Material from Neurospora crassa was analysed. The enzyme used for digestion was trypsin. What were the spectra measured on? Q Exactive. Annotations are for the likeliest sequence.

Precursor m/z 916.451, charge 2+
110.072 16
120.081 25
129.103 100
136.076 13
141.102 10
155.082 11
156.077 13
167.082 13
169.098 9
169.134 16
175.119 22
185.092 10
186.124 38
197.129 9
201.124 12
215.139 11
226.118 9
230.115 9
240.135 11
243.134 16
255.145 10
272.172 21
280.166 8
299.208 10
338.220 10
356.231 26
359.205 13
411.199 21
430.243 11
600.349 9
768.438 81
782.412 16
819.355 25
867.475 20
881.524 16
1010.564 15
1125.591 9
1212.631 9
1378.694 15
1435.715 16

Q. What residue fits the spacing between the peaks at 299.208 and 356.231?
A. Spacing 57.023 -> glycine (G), residue mass 57.021.

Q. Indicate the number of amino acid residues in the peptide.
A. Residue count: 18.

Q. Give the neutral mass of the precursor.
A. It comes to 1830.887 Da, via (m/z − 1.00728) × 2.

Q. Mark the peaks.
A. {"y8": 768.44, "internal-GK": 186.12, "b4": 356.23, "y1": 175.12, "y2": 272.17, "prec-H3PO4^2": 867.48, "y9": 881.52, "internal-EL": 243.13, "y16-H3PO4^2": 782.41, "y15-H3PO4": 1435.72, "y10": 1010.56, "y14-H3PO4": 1378.69, "y3": 359.21, "internal-SP-H2O": 167.08, "internal-GP": 155.08, "internal-EL-CO": 215.14, "y4": 430.24, "b4-H2O": 338.22, "internal-SP": 185.09, "internal-PA-CO": 141.10, "b3": 299.21, "y2-NH3": 255.15, "internal-PA": 169.10, "y11": 1125.59, "y6": 600.35, "y12": 1212.63, "internal-PAG": 226.12}

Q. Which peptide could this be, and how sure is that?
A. LGKGPS(+79.97)SDELPAGLASPR, probability 90% / LGKGPSS(+79.97)DELPAGLASPR, probability 10%